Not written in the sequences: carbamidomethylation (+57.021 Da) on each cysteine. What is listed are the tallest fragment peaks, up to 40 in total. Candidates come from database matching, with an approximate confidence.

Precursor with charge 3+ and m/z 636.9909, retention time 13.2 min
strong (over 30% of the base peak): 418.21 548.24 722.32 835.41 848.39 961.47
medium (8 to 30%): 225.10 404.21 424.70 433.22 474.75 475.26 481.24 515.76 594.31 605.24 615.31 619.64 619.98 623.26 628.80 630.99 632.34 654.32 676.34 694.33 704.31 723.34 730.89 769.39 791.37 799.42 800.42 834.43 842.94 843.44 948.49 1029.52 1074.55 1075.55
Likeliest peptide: SHSHSSVILIGDKDSNGR
Match probability: 99%
PTMs: none
Backbone bonds with an ion: 12 of 17
Residues whose order the peaks leave open: S1-H2, S15-R18
Peak annotations: 433.22 -> y4; 548.24 -> y5 +D; 676.34 -> y6 +K; 791.37 -> y7 +D; 848.39 -> y8 +G; 424.70 -> y8++; 961.47 -> y9 +I; 481.24 -> y9++; 1074.55 -> y10 +L; 730.89 -> y14++; 799.42 -> y15++ +H; 842.94 -> y16++ +S; 225.10 -> b2 +SH; 623.26 -> b6; 722.32 -> b7 +V; 835.41 -> b8 +I; 418.21 -> b8++; 948.49 -> b9 +L; 474.75 -> b9++; 834.43 -> y16-NH3++; 605.24 -> b6-H2O; 704.31 -> b7-H2O; 694.33 -> a7; 630.99 -> parent-H2O+++; 475.26 -> b9++ iso1; 843.44 -> y16++ iso1; 1075.55 -> y10 iso1

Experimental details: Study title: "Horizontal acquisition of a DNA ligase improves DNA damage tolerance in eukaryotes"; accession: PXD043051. The sample comes from Adineta vaga. Sample conditions: material: whole animal soluble protein extract. Digestion enzyme: trypsin. Spectra from timsTOF Pro.